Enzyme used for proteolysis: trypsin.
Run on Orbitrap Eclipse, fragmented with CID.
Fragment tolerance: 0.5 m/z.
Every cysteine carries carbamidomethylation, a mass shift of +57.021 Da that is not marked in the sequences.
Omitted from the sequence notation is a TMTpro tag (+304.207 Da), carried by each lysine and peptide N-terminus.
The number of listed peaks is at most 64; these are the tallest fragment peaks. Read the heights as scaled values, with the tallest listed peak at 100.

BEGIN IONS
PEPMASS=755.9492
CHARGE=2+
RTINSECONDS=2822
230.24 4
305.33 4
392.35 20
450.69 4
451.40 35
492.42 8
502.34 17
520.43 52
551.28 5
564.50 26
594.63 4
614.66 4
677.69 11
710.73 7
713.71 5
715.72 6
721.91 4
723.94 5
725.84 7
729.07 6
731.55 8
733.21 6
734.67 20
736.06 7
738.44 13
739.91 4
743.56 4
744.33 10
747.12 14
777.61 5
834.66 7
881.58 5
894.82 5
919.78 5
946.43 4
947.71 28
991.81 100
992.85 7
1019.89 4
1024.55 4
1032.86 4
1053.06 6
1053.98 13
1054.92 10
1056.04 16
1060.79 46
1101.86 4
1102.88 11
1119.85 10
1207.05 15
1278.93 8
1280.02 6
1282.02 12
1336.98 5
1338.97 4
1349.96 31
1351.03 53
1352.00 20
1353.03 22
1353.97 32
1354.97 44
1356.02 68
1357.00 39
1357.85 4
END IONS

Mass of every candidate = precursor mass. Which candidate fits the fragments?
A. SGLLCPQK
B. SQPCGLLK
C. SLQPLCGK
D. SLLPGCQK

B; SQPCGLLK. b and y ions with a match: 4 for A, 13 for B, 4 for C and 5 for D.

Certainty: 0.99
Fragment assignments:
451.40: y1+
564.50: y2+
677.69: y3+
734.67: y4+
894.82: y5+
991.81: y6+
1119.85: y7+
392.35: b1+
520.43: b2+
777.61: b4+
834.66: b5+
947.71: b6+
1060.79: b7+
1101.86: y7-H2O+
1102.88: y7-NH3+
502.34: b2-H2O+
492.42: a2+
747.12: parent-H2O++
992.85: y6+ isotope